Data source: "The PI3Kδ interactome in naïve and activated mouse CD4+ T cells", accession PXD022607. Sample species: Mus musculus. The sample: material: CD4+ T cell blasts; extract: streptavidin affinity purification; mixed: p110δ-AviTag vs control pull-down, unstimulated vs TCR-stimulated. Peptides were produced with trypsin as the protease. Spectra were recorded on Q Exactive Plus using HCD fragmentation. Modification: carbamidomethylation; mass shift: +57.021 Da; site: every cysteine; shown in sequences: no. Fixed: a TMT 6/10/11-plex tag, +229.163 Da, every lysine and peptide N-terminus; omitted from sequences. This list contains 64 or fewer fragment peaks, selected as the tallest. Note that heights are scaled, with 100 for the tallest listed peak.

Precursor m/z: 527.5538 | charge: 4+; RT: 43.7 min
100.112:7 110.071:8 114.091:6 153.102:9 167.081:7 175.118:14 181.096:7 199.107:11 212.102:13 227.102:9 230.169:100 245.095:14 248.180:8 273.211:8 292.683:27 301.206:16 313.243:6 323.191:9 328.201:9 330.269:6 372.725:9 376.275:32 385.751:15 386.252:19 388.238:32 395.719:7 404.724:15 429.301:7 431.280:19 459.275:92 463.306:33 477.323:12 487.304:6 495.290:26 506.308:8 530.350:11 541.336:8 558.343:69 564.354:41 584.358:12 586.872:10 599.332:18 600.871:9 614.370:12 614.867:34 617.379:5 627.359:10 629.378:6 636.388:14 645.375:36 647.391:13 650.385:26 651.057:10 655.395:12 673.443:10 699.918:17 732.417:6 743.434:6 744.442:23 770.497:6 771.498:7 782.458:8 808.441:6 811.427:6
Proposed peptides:
1. ASAVSPEKAPM(+15.99)TSK - near certain
Modifications: oxidation on M11
Formula: C83[13C]12H162N19[15N]3O28S
Calculated monoisotopic mass: 2106.1963 Da
Error: -4.8 ppm
Matched intensity: 66%
Bond coverage: 10 of 13
Precursor neutral mass: 2106.186 Da
Stretches of unproven order: P6-K8, P10-M11
Fragment assignments: y1 (376.28), y2 (463.31), y3 (564.35), y5 (808.44), y5²⁺ (404.72), b1 (301.21), b2 (388.24), b3 (459.28), b4 (558.34), b5 (645.38), b8²⁺ (614.87), b9²⁺ (650.39), y4-CH4SO (647.39), y5-CH4SO (744.44), y5-CH4SO²⁺ (372.73), y5-H2O²⁺ (395.72), b5-H2O (627.36), a1 (273.21), a3 (431.28), a4 (530.35), a5 (617.38), internal PE-CO (199.11), internal PE (227.10), internal PM(+15.99) (245.10), internal KA (429.30), internal EK (487.30), internal PEK (584.36), internal PEKA (655.40), whole tag (230.17)